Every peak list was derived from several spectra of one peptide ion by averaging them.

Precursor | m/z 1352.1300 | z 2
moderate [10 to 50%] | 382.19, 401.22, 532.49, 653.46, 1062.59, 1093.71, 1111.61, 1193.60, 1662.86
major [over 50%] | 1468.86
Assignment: LLEAAM[Oxidation]AYVSGNPIM[Oxidation]TDDEFDQLK - 60%
Interpreted peaks:
1093.71  y9-NH3

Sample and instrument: The specimen is from Zea mays. How were the ions fragmented? By HCD. Fragments were measured at unit resolution, so match them within 0.5 m/z.